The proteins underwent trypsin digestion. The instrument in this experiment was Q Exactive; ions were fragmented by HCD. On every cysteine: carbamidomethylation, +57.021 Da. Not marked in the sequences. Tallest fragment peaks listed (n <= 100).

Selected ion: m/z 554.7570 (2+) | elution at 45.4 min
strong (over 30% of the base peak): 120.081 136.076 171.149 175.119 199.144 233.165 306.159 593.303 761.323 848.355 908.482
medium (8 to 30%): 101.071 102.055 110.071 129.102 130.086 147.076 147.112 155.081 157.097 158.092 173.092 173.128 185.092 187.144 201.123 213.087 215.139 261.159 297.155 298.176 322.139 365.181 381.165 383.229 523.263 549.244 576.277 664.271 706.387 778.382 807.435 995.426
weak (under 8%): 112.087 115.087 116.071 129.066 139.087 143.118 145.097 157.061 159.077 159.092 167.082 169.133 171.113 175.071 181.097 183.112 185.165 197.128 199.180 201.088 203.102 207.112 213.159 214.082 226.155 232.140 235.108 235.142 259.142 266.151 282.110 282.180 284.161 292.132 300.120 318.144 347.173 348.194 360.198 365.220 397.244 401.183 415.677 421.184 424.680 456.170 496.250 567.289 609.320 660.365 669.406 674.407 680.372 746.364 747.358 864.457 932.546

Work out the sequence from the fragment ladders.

A neutral mass of 1107.499 Da follows from the precursor at m/z 554.7570 with charge 2+.

Series: y; read from: C-terminus; start: water plus a proton (19.018):
y1 175.119: +156.101 = R
y2 306.159: +131.040 = M
y3 421.184: +115.025 = D
y4 549.244: +128.060 = Q
y5 664.271: +115.027 = D
y6 761.323: +97.052 = P
y7 848.355: +87.032 = S
y8 995.426: +147.071 = F
The whole peptide (MH+) lies 113.08 above the last y ion, matching L/I

In the b series, reading runs from the N-terminus and begins at a proton (1.007):
b2 261.159: +260.152 = a gap consistent with F + L/I
b3 348.194: +87.035 = S

LFSPDQDMR matches; calculated mass 1107.502 Da. These steps cannot tell L from I.

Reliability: 99%
What each peak is:
immonium F 120.081
a2 233.165
y2 306.159
y7 848.355
y6 761.323
y1 175.119
b2 261.159
y4 549.244
y6^2+ 381.165
y5 664.271
y8 995.426
y1-17 158.092
immonium Q 101.071
internal-SPD-18 282.110
internal-PDQD 456.170
y7^2+ 424.680
b3 348.194
immonium R-17 112.087
y3 421.184
y7-18^2+ 415.677
internal-SPD 300.120